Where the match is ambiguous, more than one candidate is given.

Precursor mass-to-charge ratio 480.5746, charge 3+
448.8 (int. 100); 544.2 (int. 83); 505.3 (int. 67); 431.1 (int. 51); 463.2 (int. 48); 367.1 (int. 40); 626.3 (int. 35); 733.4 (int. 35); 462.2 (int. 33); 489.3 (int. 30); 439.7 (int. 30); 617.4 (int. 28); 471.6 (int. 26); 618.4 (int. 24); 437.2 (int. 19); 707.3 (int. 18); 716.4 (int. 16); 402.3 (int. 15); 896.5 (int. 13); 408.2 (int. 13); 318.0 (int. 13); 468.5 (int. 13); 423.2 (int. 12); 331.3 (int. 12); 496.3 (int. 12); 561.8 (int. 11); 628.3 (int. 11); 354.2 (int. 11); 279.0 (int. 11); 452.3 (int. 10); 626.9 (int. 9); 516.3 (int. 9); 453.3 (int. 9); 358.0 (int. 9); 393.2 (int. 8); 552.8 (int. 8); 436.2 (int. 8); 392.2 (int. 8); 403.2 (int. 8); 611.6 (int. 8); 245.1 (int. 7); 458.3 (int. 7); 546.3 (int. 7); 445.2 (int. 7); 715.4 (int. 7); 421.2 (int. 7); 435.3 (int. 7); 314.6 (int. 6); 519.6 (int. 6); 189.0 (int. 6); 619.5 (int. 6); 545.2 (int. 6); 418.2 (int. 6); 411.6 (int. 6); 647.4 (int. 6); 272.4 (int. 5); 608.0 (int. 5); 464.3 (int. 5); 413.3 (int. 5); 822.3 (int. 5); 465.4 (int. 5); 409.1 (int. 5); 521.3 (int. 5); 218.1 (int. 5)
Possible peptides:
* GMEIIYDESALAK - confident
PTMs: none
Chemical formula: C63H102N14O22S
Calculated mass: 1438.7014 Da
Intensity explained: 62%
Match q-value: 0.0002
Marked peaks:
189.0: b2
218.1: y2
245.1: y5++
318.0: b3
331.3: y3
354.2: b6++
367.1: y7++
402.3: y4
431.1: b4
439.7: y8-H2O++
448.8: y8++
489.3: y5
496.3: y9-H2O++
505.3: y9++
516.3: a5
544.2: b5
545.2: b5 M+1
546.3: b10-H2O++
552.8: y10-H2O++
561.8: y10++
617.4: y11-H2O++
626.3: y11++
647.4: b12++
707.3: b6
733.4: y7
822.3: b7
896.5: y8

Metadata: Conditions of this sample: run type: fraction series; organism: Methanosaeta and Candidatus Velamenicoccus archaeovorus (enrichment culture); material: cells; medium: methanogenic medium with limonene as carbon source; extract: 10 000 S pellet (10kS cells); fraction: gel slice 01. The peptides result from digestion with trypsin. Tandem mass spectra were obtained on LTQ Orbitrap Velos by means of CID fragmentation. Fragment m/z values are accurate only to about 0.5.